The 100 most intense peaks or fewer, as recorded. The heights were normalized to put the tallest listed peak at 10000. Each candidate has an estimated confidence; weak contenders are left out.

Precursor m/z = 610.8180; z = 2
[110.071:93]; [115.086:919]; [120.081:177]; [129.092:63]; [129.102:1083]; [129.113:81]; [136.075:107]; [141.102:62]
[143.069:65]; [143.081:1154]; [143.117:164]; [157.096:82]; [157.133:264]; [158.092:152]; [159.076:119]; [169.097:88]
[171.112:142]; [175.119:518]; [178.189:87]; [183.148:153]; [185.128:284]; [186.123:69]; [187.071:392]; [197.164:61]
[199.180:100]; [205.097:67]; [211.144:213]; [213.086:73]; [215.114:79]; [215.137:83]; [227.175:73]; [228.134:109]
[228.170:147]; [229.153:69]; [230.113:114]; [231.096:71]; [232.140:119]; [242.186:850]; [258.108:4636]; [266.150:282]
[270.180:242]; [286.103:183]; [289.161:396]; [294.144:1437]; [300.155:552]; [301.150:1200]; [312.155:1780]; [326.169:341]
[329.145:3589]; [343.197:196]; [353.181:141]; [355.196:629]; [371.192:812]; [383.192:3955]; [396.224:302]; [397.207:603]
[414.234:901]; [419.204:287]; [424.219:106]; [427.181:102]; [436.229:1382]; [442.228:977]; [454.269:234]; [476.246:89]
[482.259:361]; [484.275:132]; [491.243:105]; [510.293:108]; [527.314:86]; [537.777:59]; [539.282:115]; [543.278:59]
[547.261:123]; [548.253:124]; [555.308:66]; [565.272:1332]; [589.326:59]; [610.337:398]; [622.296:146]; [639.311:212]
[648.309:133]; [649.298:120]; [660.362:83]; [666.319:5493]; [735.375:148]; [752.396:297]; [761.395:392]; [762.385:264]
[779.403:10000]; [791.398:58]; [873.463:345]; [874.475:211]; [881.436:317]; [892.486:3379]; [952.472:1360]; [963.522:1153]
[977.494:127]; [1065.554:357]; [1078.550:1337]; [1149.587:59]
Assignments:
175.119  y1
232.140  y2
289.161  y3
436.229  y4
565.272  y5
666.319  y6
779.403  y7
892.486  y8
963.522  y9
1078.550  y10
1149.587  y11
143.081  b2
258.108  b3
329.145  b4
442.228  b5
555.308  b6
158.092  y1-NH3
215.114  y2-NH3
419.204  y4-NH3
547.261  y5-H2O
648.309  y6-H2O
649.298  y6-NH3
761.395  y7-H2O
424.219  b5-H2O
115.086  a2
230.113  a3
301.150  a4
414.234  a5
527.314  a6
157.133  int(AI-CO)
159.076  int(AD-CO)
185.128  int(AI)
187.071  int(AD)
199.180  int(IL-CO)
205.097  int(FG)
213.086  int(TE-H2O)
215.137  int(LT)
227.175  int(IL)
231.096  int(TE)
300.155  int(DAI)
371.192  int(ADAI)
120.081  imm F
129.113  imm R
Best match: AADAILTEFGGR (99%)
Modified residues: none; Chemical formula: C53H85N15O18; Theoretical neutral mass: 1219.6197 Da; Matched intensity: 69%; Cleavages seen: 11 of 11; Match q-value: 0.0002; Observed mass: 1219.621 Da; Residues the ladder does not order: none

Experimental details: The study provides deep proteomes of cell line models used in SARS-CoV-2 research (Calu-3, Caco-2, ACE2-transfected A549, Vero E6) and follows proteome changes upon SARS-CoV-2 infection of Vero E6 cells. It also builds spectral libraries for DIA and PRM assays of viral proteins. Recorded for this sample: material: cells. The protease here was trypsin. Data were collected on Orbitrap Fusion Lumos.